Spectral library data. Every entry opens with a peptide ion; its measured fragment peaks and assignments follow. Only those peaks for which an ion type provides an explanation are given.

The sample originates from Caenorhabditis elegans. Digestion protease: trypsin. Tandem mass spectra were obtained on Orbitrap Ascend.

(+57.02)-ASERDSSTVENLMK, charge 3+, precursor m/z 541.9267
101.071; 77 "a1" / 102.055; 15 "imm E" / 129.102; 27 "y1-H2O" / 130.086; 18 "y1-NH3" / 147.113; 32 "y1"
278.153; 19 "y2" / 437.190; 24 "b8-H2O++" / 505.280; 19 "y4" / 634.323; 84 "y5" / 703.301; 16 "b6"
704.838; 52 "y12++" / 733.390; 65 "y6" / 748.356; 100 "y13++" / 772.323; 20 "b7-H2O" / 790.334; 26 "b7"
873.371; 19 "b8-H2O" / 891.378; 29 "b8"
Confidence: 0.85

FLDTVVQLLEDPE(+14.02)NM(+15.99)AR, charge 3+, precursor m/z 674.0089
120.081; 20 "imm F" / 175.119; 10 "y1" / 201.124; 4 "internal-TV" / 217.082; 5 "internal-DT" / 227.176; 5 "internal-LL"
228.134; 11 "internal-VQ" / 233.165; 23 "a2" / 242.150; 6 "internal-QL" / 243.134; 8 "internal-LE" / 245.076; 4 "internal-ED"
246.156; 6 "y2" / 261.160; 12 "b2" / 298.140; 13 "internal-DTV-H2O" / 316.151; 6 "internal-DTV" / 341.218; 4 "internal-VQL"
342.177; 4 "y6-CH4SO++" / 358.161; 11 "internal-LED" / 374.176; 49 "y6++" / 376.186; 8 "b3" / 393.193; 3 "y3"
431.689; 8 "y7++" / 459.224; 6 "b4-H2O" / 471.246; 3 "internal-LLED" / 477.235; 6 "b4" / 507.235; 11 "y4"
548.307; 7 "a5" / 558.293; 12 "b5-H2O" / 576.302; 20 "b5" / 650.291; 9 "y5" / 657.363; 8 "b6-H2O"
683.348; 36 "y6-CH4SO" / 747.345; 100 "y6" / 785.419; 7 "b7-H2O" / 798.372; 10 "y7-CH4SO" / 803.429; 29 "b7"
862.371; 44 "y7" / 898.500; 10 "b8-H2O" / 916.513; 30 "b8" / 927.417; 13 "y8-CH4SO" / 973.398; 5 "y8-H2O"
991.415; 55 "y8" / 1029.595; 4 "b9" / 1030.598; 5 "b9 iso1" / 1040.499; 7 "y9-CH4SO" / 1104.495; 17 "y9"
1217.580; 5 "y10" / 1218.590; 5 "y10 iso1"
Confidence: 0.90

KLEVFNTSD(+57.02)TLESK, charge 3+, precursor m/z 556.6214
120.081; 36 "imm F" / 129.102; 30 "y1-H2O" / 147.113; 11 "y1" / 215.139; 10 "internal-TL" / 234.145; 48 "y2"
242.187; 7 "b2" / 243.134; 11 "internal-LE" / 262.118; 10 "internal-FN" / 345.177; 17 "y3-H2O" / 363.187; 18 "y3"
371.229; 11 "b3" / 375.189; 8 "y6++" / 407.727; 13 "b7-H2O++" / 451.246; 8 "b8-H2O++" / 470.297; 35 "b4"
476.272; 22 "y4" / 517.245; 11 "y9-H2O++" / 550.618; 49 "p-H2O+++" / 550.951; 56 "p-NH3+++" / 577.319; 50 "y5"
617.366; 31 "b5" / 714.386; 13 "b6-NH3" / 731.414; 32 "b6" / 749.367; 100 "y6" / 814.449; 15 "b7-H2O"
818.388; 9 "y7-H2O" / 832.455; 16 "b7" / 836.399; 70 "y7" / 937.443; 25 "y8"
Confidence: 0.90